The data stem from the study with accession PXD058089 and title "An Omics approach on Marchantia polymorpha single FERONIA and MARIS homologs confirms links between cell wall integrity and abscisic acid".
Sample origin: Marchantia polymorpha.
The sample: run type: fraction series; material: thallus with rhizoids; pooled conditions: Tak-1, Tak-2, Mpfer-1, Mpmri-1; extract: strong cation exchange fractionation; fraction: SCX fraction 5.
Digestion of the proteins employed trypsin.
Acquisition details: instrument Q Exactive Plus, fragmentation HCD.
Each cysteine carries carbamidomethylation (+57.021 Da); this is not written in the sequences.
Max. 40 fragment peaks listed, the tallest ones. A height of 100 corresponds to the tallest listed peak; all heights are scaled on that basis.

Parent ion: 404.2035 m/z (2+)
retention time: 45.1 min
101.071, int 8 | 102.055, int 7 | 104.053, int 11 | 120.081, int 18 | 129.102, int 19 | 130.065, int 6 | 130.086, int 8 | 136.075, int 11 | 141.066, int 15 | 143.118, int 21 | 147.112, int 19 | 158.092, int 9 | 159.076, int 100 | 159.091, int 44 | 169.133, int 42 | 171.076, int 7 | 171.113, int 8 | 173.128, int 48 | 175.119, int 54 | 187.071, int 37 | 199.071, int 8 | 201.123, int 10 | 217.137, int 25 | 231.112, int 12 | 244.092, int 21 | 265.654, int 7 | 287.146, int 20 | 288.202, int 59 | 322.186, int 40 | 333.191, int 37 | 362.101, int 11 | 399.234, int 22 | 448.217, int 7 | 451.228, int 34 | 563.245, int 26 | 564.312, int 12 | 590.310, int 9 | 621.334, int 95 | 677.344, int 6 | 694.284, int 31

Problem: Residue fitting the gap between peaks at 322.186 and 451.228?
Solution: Delta = 129.042; match: glutamate (E) (residue mass 129.043).

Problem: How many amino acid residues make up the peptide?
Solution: Its length is 7 residues.

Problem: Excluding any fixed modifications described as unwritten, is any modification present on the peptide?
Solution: None.

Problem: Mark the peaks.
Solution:
  159.076 a2
  621.334 y5
  175.119 y1
  322.186 y2
  187.071 b2
  451.228 y3
  143.118 internal GL-CO
  244.092 b3
  120.081 Imm-F
  564.312 y4
  158.092 y1-NH3
  171.113 internal GL
  102.055 Imm-E

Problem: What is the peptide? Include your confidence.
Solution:
1. DAGLEFR (0.99)

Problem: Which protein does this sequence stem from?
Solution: DUF4246 domain-containing protein (Mp_6g15240, A0AAF6BS93), residues 377 to 383.